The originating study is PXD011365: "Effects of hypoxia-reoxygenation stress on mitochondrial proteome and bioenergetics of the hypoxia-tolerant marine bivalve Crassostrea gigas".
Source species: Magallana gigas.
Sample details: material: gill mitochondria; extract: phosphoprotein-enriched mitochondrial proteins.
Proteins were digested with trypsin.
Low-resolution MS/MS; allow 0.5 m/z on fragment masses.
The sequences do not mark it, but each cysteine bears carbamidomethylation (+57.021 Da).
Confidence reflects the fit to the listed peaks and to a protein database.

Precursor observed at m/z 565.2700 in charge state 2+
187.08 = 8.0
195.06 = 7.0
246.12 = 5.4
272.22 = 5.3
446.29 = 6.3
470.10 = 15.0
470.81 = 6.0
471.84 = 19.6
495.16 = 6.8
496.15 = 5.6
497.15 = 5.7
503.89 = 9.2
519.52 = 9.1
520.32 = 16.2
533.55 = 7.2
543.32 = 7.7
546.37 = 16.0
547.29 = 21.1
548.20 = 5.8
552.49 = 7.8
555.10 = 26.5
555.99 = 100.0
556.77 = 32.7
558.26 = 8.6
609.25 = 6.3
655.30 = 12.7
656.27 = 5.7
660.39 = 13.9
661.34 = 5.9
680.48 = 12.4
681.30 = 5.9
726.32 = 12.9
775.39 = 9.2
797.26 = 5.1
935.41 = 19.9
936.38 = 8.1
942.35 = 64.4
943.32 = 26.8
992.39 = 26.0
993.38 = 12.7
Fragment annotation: 446.29 = y4 | 660.39 = y6 | 775.39 = y7 | 935.41 = y8 | 992.39 = y9 | 195.06 = b2 | 470.10 = b4 | 797.26 = b7 | 555.99 = precursor-H2O^2 | 661.34 = y6+i | 936.38 = y8+i | 993.38 = y9+i
Proposed peptide: HGCDTIIASR
Certainty: probable
Could also be: none found
Mods: only the fixed ones
Formula: C45H76N16O16S
Precursor error: -8.1 ppm
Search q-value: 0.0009